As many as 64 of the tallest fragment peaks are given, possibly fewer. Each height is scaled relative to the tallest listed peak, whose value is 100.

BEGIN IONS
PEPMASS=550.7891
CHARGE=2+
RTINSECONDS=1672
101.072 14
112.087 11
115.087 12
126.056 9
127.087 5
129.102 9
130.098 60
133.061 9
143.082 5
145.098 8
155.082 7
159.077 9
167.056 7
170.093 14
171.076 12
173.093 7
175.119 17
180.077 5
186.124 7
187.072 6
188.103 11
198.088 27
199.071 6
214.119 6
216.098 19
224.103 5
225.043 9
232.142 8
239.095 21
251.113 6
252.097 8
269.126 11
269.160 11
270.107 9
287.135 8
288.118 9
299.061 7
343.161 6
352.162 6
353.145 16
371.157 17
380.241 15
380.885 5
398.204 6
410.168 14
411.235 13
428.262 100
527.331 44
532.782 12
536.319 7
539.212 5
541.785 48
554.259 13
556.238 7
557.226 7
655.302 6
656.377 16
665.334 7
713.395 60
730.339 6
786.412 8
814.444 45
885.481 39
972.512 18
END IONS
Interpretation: QSATGEVPVGR, confident
Modified residues: none | Formula: C45H77N15O17 | Mass error: +1.3 ppm | Bond coverage: 9 of 10 | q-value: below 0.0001 | Protein match: LD34181p (SA1, Q9VM62) | Organism: Drosophila melanogaster | Observed mass: 1099.564 Da | Stretches of unproven order: P8-V9
Fragment ions:
175.119 → y1 +R
232.142 → y2 +G
428.262 → y4 +PV
527.331 → y5 +V
656.377 → y6 +E
713.395 → y7 +G
814.444 → y8 +T
885.481 → y9 +A
972.512 → y10 +S
216.098 → b2 +QS
287.135 → b3 +A
411.235 → y4-17
198.088 → b2-18
199.071 → b2-17
269.126 → b3-18
270.107 → b3-17
371.157 → b4-17
556.238 → b6-18
557.226 → b6-17
655.302 → b7-18
101.072 → a1
188.103 → a2
541.785 → parent-18^2
145.098 → AT-28 internal
155.082 → AT-18 internal
159.077 → SA internal
173.093 → AT internal
187.072 → GE internal
288.118 → TGE internal
112.087 → immonium R-17

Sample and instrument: The analysed material came from Drosophila melanogaster. Proteolysis: trypsin. Acquisition details: instrument Q Exactive, fragmentation HCD.